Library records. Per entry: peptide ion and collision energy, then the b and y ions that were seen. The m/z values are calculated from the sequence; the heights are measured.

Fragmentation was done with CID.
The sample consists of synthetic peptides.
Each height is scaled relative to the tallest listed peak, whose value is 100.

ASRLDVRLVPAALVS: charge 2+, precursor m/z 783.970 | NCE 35
315.18[4] b_3,
318.20[1] y_3,
389.24[1] y_4,
399.73[3] b_7^2,
428.26[2] b_4,
456.27[2] b_8^2,
460.28[1] y_5,
463.30[1] y_9^2,
505.81[5] b_9^2,
543.29[86] b_5,
554.34[1] b_10^2,
557.33[6] y_6,
570.34[1] y_11^2,
589.85[4] b_11^2,
625.37[19] b_12^2,
626.88[1] y_12^2,
642.36[4] b_6,
656.40[2] y_7,
681.91[41] b_13^2,
704.94[2] y_13^2,
731.45[34] b_14^2,
748.45[4] y_14^2,
798.46[1] b_7,
911.54[2] b_8,
925.58[3] y_9,
1010.61[9] b_9,
1024.65[100] y_10,
1107.66[1] b_10,
1139.68[2] y_11,
1178.70[1] b_11,
1249.74[1] b_12,
1252.76[4] y_12,
1362.82[1] b_13

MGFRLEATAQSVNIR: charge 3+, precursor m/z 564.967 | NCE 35
175.12[5] y_1,
189.07[1] b_2,
251.16[1] y_4^2,
288.20[6] y_2,
294.68[2] y_5^2,
303.17[1] b_5^2,
336.14[1] b_3,
358.71[11] y_6^2,
367.69[3] b_6^2,
394.22[11] y_7^2,
402.25[26] y_3,
403.20[11] b_7^2,
444.75[23] y_8^2,
453.73[15] b_8^2,
480.27[66] y_9^2,
489.25[29] b_9^2,
492.24[2] b_4,
501.31[40] y_4,
544.79[30] y_10^2,
553.28[43] b_10^2,
588.35[100] y_5,
596.79[44] b_11^2,
601.33[1] y_11^2,
605.32[3] b_5,
646.33[8] b_12^2,
679.38[1] y_12^2,
703.35[6] b_13^2,
716.40[61] y_6,
734.37[9] b_6,
759.89[8] b_14^2,
781.43[15] y_14^2,
787.44[13] y_7,
805.40[15] b_7,
888.49[5] y_8,
906.45[15] b_8,
959.53[3] y_9,
977.49[14] b_9,
1088.57[1] y_10,
1105.55[1] b_10,
1192.58[1] b_11

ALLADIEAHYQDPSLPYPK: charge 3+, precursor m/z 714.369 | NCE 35
244.17[4] y_2,
298.21[12] b_3,
369.25[5] b_4,
401.23[11] y_7^2,
407.23[2] y_3,
458.74[2] y_8^2,
484.28[6] b_5,
504.28[8] y_4,
549.28[1] b_10^2,
597.36[5] b_6,
604.30[6] y_10^2,
613.31[13] b_11^2,
617.37[2] y_5,
670.83[19] b_12^2,
672.83[4] y_11^2,
708.35[3] y_12^2,
719.35[1] b_13^2,
726.40[3] b_7,
762.87[1] b_14^2,
772.87[8] y_13^2,
797.44[3] b_8,
801.45[17] y_7,
819.41[5] b_15^2,
829.41[13] y_14^2,
886.93[40] y_15^2,
916.48[13] y_8,
922.45[80] y_16^2,
934.50[5] b_9,
949.47[5] b_17^2,
978.99[100] y_17^2,
998.00[2] b_18^2,
1044.54[4] y_9,
1097.56[1] b_10,
1225.62[3] b_11,
1340.65[5] b_12,
1344.66[1] y_11,
1637.82[1] b_15

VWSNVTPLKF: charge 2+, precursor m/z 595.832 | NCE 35
286.15[32] b_2,
294.18[16] y_2,
352.72[1] y_6^2,
373.19[4] b_3,
407.27[3] y_3,
453.26[1] y_8^2,
487.23[5] b_4,
504.32[70] y_4,
513.29[6] b_9^2,
546.30[11] y_9^2,
605.37[33] y_5,
687.35[27] b_6,
704.43[5] y_6,
784.40[1] b_7,
818.48[8] y_7,
897.48[20] b_8,
905.51[100] y_8,
1025.58[18] b_9,
1091.59[3] y_9

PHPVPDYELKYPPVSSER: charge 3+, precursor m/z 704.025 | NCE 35
196.10[1] y_3^2,
216.12[1] b_4^2,
235.12[8] b_2,
289.15[1] y_5^2,
304.16[1] y_2,
322.16[1] b_6^2,
332.17[1] b_3,
337.68[1] y_6^2,
386.20[2] y_7^2,
391.19[1] y_3,
403.70[1] b_7^2,
431.24[1] b_4,
467.74[1] y_8^2,
468.22[1] b_8^2,
478.23[1] y_4,
524.76[1] b_9^2,
528.29[1] b_5,
577.29[1] y_5,
588.32[2] y_10^2,
588.81[2] b_10^2,
643.32[1] b_6,
652.85[1] y_11^2,
670.34[5] b_11^2,
674.35[4] y_6,
734.38[4] y_12^2,
767.39[1] b_13^2,
771.40[6] y_7,
791.89[1] y_13^2,
806.38[1] b_7,
840.42[4] y_14^2,
860.44[1] b_15^2,
889.95[1] y_15^2,
934.46[3] y_8,
935.43[3] b_8,
938.48[100] y_16^2,
968.48[1] b_17^2,
1007.01[1] y_17^2,
1048.51[1] b_9,
1062.56[1] y_9,
1175.64[1] y_10,
1176.60[1] b_10,
1304.68[1] y_11,
1339.67[1] b_11,
1467.75[1] y_12,
1582.77[1] y_13,
1679.83[1] y_14,
1719.87[1] b_15

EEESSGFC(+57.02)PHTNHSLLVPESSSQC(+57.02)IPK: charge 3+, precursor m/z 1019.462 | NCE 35
323.17[1] y_5^2,
357.25[1] y_3,
388.14[1] b_3,
410.21[1] y_7^2,
453.72[1] y_8^2,
475.17[1] b_4,
517.28[1] y_4,
518.24[1] y_9^2,
562.20[1] b_5,
566.77[6] y_10^2,
616.30[1] y_11^2,
619.22[1] b_6,
631.24[1] b_11^2,
645.34[1] y_5,
688.26[1] b_12^2,
729.39[1] y_13^2,
732.37[1] y_6,
756.79[1] b_13^2,
766.29[1] b_7,
800.31[1] b_14^2,
819.40[2] y_7,
841.43[1] y_15^2,
856.85[7] b_15^2,
898.45[2] y_16^2,
906.43[4] y_8,
913.39[24] b_16^2,
926.32[1] b_8,
948.98[7] y_17^2,
962.93[100] b_17^2,
1011.45[1] b_18^2,
1035.48[1] y_9,
1066.03[9] y_19^2,
1075.98[2] b_19^2,
1119.49[1] b_20^2,
1132.53[83] y_10,
1146.05[6] y_20^2,
1160.43[1] b_10,
1163.01[1] b_21^2,
1206.52[1] b_22^2,
1219.58[2] y_21^2,
1231.60[10] y_11,
1248.09[5] y_22^2,
1261.48[1] b_11,
1270.55[1] b_23^2,
1291.61[3] y_23^2,
1335.13[4] y_24^2,
1344.68[4] y_12,
1350.57[2] b_24^2,
1375.52[1] b_12,
1399.65[2] y_25^2,
1407.11[9] b_25^2,
1455.64[1] b_26^2,
1457.77[1] y_13,
1512.58[1] b_13,
1544.80[1] y_14,
1599.61[1] b_14,
1681.86[1] y_15,
1712.70[1] b_15,
1795.90[1] y_16,
1825.78[1] b_16,
1924.85[2] b_17

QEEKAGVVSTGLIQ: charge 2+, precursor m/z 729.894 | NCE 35
258.11[5] b_2,
260.16[27] y_2,
373.24[2] y_3,
387.15[6] b_3,
421.22[1] b_8^2,
430.27[12] y_4,
515.25[6] b_4,
515.26[6] b_10^2,
531.31[24] y_5,
536.82[2] y_11^2,
543.77[11] b_11^2,
586.28[28] b_5,
600.32[87] b_12^2,
618.35[100] y_6,
643.30[47] b_6,
656.86[87] b_13^2,
665.86[6] y_13^2,
717.41[53] y_7,
742.37[34] b_7,
816.48[7] y_8,
841.44[69] b_8,
873.50[13] y_9,
928.47[20] b_9,
944.54[15] y_10,
1029.52[16] b_10,
1072.64[9] y_11,
1086.54[5] b_11,
1199.63[50] b_12,
1201.68[17] y_12,
1312.71[46] b_13,
1330.72[1] y_13